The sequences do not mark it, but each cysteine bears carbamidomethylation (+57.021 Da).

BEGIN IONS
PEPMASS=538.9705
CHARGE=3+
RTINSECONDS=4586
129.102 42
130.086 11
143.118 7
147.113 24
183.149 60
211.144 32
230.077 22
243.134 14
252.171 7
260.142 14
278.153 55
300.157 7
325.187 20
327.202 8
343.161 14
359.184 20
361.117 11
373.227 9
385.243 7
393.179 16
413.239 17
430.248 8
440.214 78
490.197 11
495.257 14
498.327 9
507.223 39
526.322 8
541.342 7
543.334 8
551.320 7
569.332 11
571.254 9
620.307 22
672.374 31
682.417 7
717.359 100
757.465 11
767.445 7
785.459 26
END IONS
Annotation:
y1 +K	147.113
y2 +M	278.153
y3 +D	393.179
y4 +N	507.223
y5 +I	620.307
y6 +P	717.359
y6 2+	359.184
b2 +MK	260.142
b3 +L	373.227
b6 +ELG	672.374
b7 +I	785.459
y1-H2O	129.102
y1-NH3	130.086
y4-NH3	490.197
b7-H2O	767.445
a7	757.465
IP-CO internal	183.149
IP internal	211.144
ND internal	230.077
LE internal	243.134
ELG internal	300.157
PIN internal	325.187
IND internal	343.161
NDM internal	361.117
LELG internal	413.239
PIND internal	440.214
PINDM internal	571.254
Possible sequences: {"MKLELGIIPINDMK": 0.99}
PTMs: none
Chemical formula: C72H127N17O20S2
Monoisotopic mass: 1613.8885 Da
Error: +0.7 ppm
Share of listed intensity explained: 87%
Bond coverage: 10 of 13
Protein: Glycine reductase complex proprotein GrdE2 (grdE-2, Q73KU7)
Location: 1-14

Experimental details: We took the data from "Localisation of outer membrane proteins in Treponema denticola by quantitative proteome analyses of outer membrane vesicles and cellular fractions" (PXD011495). The material is from Treponema denticola ATCC 35405. The sample was digested using trypsin. Spectrometer: Q Exactive.